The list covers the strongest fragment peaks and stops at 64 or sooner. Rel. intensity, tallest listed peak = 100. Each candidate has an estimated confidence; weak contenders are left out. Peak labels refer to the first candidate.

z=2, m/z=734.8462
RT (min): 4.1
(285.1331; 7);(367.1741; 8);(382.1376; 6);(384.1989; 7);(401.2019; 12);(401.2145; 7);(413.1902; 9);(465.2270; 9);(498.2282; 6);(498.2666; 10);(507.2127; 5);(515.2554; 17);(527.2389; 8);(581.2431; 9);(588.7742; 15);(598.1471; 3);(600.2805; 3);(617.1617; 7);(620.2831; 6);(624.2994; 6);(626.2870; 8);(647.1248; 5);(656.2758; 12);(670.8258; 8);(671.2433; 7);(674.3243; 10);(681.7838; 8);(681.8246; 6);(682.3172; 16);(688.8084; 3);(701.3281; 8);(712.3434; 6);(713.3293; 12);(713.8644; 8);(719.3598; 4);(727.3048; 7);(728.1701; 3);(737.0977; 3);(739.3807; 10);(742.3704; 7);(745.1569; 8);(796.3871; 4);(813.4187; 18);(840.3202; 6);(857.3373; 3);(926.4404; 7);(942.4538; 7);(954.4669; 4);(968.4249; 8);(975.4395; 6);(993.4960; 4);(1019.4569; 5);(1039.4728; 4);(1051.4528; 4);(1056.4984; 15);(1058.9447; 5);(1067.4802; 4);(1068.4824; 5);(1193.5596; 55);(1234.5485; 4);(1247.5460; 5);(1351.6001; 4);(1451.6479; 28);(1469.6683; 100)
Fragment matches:
401.2145: y_3
413.1902: b_3
498.2282: y_4-NH3
515.2554: y_4
527.2389: b_4
588.7742: y_10-NH3++
656.2758: b_5
670.8258: y_11++
727.3048: b_6
742.3704: y_6
796.3871: y_7-NH3
813.4187: y_7
942.4538: y_8
1039.4728: y_9-NH3
1051.4528: b_9-NH3
1056.4984: y_9
1068.4824: b_9
1193.5596: y_10
Rank 1: (cam)-AFHNEAQVNPER - 0.80
Neutral mass: 1467.678 Da

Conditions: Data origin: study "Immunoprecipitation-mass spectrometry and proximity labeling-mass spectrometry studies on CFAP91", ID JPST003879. Derived from Mus musculus. The sample: method: nanoLC-MS/MS, timsTOF Pro. For digestion, trypsin was used.